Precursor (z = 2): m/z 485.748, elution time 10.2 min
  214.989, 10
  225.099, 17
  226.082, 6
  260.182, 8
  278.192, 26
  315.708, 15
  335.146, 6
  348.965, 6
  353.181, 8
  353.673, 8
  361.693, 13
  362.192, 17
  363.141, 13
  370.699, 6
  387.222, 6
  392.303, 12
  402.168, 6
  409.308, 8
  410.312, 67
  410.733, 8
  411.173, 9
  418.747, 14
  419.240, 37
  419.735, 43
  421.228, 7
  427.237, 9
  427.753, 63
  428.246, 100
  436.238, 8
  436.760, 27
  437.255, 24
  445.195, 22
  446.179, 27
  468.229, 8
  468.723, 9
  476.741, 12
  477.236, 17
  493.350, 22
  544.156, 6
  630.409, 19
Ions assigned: y3 +PR(+6.02)K(+4.03) = 410.312 | y3-H2O = 392.303 | y4-H3PO4 = 493.350 | y5-H3PO4 = 630.409 | y5-H3PO4++ = 315.708 | b2-H2O = 225.099 | b2-NH3 = 226.082 | b3-NH3 = 363.141 | b4-NH3 = 544.156 | b6-H3PO4++ = 361.693 | b6-NH3++ = 402.168 | precursor-H3PO4++ = 436.760 | precursor-H2O++ = 476.741 | precursor-NH3++ = 477.236
ID: QNHT(+79.97)PR(+6.02)K(+4.03)
Reliability: almost certain
Modifications: phosphorylation on T4, a heavy SILAC label on R6 and a SILAC label on K7
Formula: C30[13C]6H58[2H]4N15O14P
Monoisotopic mass: 969.4791 Da
Explained intensity: 34%
Bond coverage: 1 of 6
From protein: Non-POU domain-containing octamer-binding protein (NONO, Q15233)
Protein positions: 12-18
Taxon: Homo sapiens
Measured neutral mass: 969.481 Da
Residues the ladder does not order: Q1-T4, P5-K7

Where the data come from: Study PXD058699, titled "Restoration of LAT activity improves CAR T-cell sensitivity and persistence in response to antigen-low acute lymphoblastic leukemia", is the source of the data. The sample was taken from Homo sapiens. Experimental condition: strain: Jurkat (CD22BBz CAR clone) co-incubated with NALM6; material: cells; time: 15 min co-incubation; extract: phosphopeptides (TiO2 and Fe-NTA enrichment); fraction: high pH fraction 11. Proteins were digested with trypsin. The instrument in this experiment was Q Exactive HF-X; ions were fragmented by HCD.